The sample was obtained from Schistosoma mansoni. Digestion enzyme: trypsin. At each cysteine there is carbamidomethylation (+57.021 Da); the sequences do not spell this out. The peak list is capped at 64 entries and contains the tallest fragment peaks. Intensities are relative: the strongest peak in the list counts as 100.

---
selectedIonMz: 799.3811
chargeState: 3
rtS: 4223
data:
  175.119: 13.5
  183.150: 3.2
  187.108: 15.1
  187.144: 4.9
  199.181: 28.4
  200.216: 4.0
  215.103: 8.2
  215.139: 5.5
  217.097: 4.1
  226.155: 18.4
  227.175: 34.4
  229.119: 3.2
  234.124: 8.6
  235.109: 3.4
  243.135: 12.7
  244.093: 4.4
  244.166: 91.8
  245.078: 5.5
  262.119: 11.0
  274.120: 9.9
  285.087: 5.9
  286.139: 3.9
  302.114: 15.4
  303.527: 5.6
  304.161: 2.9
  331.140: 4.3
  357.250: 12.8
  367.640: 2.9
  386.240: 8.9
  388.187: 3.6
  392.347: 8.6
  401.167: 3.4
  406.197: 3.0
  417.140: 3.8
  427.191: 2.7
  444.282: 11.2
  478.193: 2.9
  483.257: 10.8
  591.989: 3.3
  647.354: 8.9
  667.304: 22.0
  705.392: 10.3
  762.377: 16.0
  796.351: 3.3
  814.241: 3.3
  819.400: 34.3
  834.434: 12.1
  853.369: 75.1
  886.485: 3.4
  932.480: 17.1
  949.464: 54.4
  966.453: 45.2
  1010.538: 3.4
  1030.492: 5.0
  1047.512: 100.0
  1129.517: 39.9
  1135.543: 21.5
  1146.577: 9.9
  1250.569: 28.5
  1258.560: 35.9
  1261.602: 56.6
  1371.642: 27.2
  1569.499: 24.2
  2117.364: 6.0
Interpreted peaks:
* 187.108 = int(DV-CO)
* 215.103 = int(DV)
* 217.097 = int(FS-H2O)
* 226.155 = y2-H2O
* 229.119 = int(LD)
* 234.124 = int(NF-CO)
* 235.109 = int(FS)
* 244.093 = int(EN)
* 244.166 = y2
* 245.078 = int(DE)
* 262.119 = int(NF)
* 274.120 = int(DW-CO)
* 286.139 = int(DGL)
* 302.114 = int(DW)
* 357.250 = y3
* 386.240 = b4
* 401.167 = int(DGLD)
* 417.140 = int(DWD)
* 444.282 = y4
* 478.193 = int(ENFS)
* 483.257 = b5-NH3
* 647.354 = b6
* 705.392 = y6
* 762.377 = b7
* 819.400 = b8
* 834.434 = y7
* 932.480 = b9
* 949.464 = y8
* 1030.492 = b10-NH3
* 1047.512 = b10
* 1135.543 = y9
* 1146.577 = b11
* 1250.569 = y10
* 1261.602 = b12
What it could be:
  KGSINFDGLDVDWDENFSLPK 90%
Modified residues: none | Formula: C108H158N26O36 | Mass error: -4.9 ppm | Explained intensity: 59% | Bond coverage: 14 of 20 | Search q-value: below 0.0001 | Stretches of unproven order: K1-I4, N5-F6, N16-F17, P20-K21
Apparently also in the isolation window: LLLEYLGEAYEER/2 at m/z 799.41, with y1 175.119, b2 227.175, y2 304.161, y5 667.304, y6 796.351, y7 853.369, y8 966.453, y9 1129.517, y10 1258.560, y11 1371.642